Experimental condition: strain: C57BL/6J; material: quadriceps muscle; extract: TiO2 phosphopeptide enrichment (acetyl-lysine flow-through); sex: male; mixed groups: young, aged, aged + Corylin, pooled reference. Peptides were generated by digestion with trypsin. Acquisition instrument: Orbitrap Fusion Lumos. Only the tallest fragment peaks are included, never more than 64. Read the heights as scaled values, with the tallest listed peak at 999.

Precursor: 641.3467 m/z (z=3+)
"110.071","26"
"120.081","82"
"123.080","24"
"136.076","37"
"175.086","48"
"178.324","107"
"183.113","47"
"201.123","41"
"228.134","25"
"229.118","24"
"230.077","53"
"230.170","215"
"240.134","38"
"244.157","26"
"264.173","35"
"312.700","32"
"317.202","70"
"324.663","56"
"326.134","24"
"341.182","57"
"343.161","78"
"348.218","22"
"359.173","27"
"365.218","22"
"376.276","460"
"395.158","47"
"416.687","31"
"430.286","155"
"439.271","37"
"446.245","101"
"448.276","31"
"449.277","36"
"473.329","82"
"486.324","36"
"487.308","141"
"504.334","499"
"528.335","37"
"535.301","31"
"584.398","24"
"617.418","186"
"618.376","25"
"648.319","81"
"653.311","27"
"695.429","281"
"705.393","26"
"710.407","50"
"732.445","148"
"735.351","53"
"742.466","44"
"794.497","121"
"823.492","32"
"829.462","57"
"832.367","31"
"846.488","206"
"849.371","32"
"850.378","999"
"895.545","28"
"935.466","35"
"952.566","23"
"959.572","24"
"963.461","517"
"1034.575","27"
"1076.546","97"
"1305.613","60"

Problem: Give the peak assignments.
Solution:
mz,ion
201.123,DL-CO internal
228.134,LN internal
229.118,DL internal
230.077,ND internal
230.170,intact tag
244.157,y2-NH3^2
317.202,b1
343.161,LND internal
376.276,y1
446.245,b2
486.324,y2-H2O
487.308,y2-NH3
504.334,y2
617.418,y3
648.319,b3
732.445,y4
735.351,b4
829.462,y5-NH3
832.367,b5-H2O
846.488,y5
850.378,b5
935.466,a6
959.572,y6
963.461,b6
1076.546,b7
1305.613,b9

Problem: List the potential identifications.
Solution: (tmt)-SEW(ox)SDLLNDLQK(tmt) - very likely, 90%

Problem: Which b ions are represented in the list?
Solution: b1, b2, b3, b4, b5, b6, b7 and b9.